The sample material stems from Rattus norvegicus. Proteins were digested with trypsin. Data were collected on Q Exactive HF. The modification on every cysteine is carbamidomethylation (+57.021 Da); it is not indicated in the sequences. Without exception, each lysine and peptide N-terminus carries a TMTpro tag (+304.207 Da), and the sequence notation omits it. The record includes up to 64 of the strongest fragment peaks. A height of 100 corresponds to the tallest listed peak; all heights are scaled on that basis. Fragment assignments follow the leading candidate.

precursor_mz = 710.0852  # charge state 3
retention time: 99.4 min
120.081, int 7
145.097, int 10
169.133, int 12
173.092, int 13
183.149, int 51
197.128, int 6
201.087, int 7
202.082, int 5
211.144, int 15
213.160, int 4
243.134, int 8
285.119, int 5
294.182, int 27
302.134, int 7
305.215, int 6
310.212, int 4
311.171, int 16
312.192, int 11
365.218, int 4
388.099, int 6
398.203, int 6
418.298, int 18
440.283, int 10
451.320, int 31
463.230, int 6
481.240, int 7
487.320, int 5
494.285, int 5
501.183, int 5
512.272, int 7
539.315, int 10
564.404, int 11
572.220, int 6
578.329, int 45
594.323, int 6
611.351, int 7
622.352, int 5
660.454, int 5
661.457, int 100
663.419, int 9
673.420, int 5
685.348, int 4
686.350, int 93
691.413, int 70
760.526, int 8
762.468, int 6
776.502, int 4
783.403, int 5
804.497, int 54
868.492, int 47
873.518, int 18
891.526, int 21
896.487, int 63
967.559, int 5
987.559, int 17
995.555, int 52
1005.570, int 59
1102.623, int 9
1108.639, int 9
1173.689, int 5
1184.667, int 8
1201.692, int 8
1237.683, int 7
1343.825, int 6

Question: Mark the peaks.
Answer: imm(F) at 120.081 | cleaved tag at 305.215 | int. PIV at 310.212 | y1 at 451.320 | b2 at 539.315 | y2 at 564.404 | b3-CH4SO at 622.352 | y3 at 661.457 | y9 2+ at 673.420 | b3 at 686.350 | y4 at 760.526 | b4 at 783.403 | a5 at 868.492 | b5 at 896.487 | a6 at 967.559 | b6 at 995.555 | b7 at 1108.639 | b8-CH4SO at 1173.689 | b8 at 1237.683

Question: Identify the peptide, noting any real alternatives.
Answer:
* SFM(ox)PIVLEMVPLK (confidence 99%)

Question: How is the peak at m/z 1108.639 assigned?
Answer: m/z 1108.639: b7, the first 7 residues (SFMPIVL), charge 1+.

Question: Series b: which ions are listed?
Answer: b2, b3, b4, b5, b6, b7 and b8.